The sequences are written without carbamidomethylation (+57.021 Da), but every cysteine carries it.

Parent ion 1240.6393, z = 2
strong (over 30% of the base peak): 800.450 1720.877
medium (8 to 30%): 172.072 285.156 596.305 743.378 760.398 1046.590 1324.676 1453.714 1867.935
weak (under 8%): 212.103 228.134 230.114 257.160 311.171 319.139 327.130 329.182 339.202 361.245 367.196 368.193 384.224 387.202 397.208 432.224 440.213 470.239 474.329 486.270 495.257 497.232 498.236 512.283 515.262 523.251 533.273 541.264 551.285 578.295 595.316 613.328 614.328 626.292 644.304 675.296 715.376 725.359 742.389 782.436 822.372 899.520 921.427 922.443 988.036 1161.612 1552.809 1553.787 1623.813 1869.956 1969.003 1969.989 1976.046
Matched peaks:
361.245,y3 +TIK
474.329,y4 +L
800.450,y7 +PND
899.520,y8 +V
1046.590,y9 +F
1161.612,y10 +D
1324.676,y11 +Y
1453.714,y12 +E
1623.813,y14 +AV
1720.877,y15 +P
1867.935,y16 +F
1969.003,y17 +T
172.072,b2 +GN
285.156,b3 +I
384.224,b4 +V
512.283,b5 +Q
613.328,b6 +T
760.398,b7 +F
782.436,y7-H2O
367.196,b4-NH3
495.257,b5-NH3
595.316,b6-H2O
596.305,b6-NH3
742.389,b7-H2O
743.378,b7-NH3
257.160,a3
212.103,int. PN
228.134,int. NI
230.114,int. QT
311.171,int. VPN
327.130,int. PND
329.182,int. VQT
397.208,int. PAVE
440.213,int. PNDL
541.264,int. PNDLT
675.296,int. PAVEYD
Potential peptides: {"GNIVQTFPAVEYDFVPNDLTIK": 0.99}
Calculated monoisotopic mass: 2479.2635 Da
Mass error: +0.2 ppm
Matched intensity: 78%
Organism: Nematostella vectensis
Measured neutral mass: 2479.264 Da
Stretches of unproven order: G1-N2, A9-V10, P16-D18, T20-K22

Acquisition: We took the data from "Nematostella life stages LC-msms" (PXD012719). Organism(s): Nematostella vectensis. Protease for the digest: trypsin. Instrument | Q Exactive. Where isotope peaks gave a fragment's charge, it was converted to its singly charged m/z.